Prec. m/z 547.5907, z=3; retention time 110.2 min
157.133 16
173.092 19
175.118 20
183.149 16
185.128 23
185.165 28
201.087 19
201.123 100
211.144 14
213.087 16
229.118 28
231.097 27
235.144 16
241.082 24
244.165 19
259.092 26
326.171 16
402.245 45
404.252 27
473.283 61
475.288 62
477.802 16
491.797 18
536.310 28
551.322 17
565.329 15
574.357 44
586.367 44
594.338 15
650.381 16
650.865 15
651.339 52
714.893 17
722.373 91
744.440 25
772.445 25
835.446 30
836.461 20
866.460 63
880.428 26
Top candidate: AEEEYGAM[+15.9949]SAIAGAVR, probability 0.90
Mods: oxidation on M8 | Chemical formula: C68H109N19O26S | Intensity explained: 19% | Bond coverage: 6 of 15 | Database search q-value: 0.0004 | Measured neutral mass: 1639.750 Da | Stretches of unproven order: A1-E2, E3-M8, S9-A10, G13-V15
Peaks accounted for: 173.092 is a2; 175.118 is y1; 201.087 is b2; 402.245 is y4; 473.283 is y5; 586.367 is y6; 744.440 is y8

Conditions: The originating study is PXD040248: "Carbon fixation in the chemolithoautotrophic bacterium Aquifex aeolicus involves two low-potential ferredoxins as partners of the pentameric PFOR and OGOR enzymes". organism=Aquifex aeolicus. Experimental condition: strain: VF5; material: cells; medium: SME mineral medium with thiosulfate under H2/CO2; time: late exponential phase; extract: total protein extract (5% SDS), S-Trap digestion. The proteins underwent trypsin digestion. The spectra come from Q Exactive, and fragmentation was by HCD.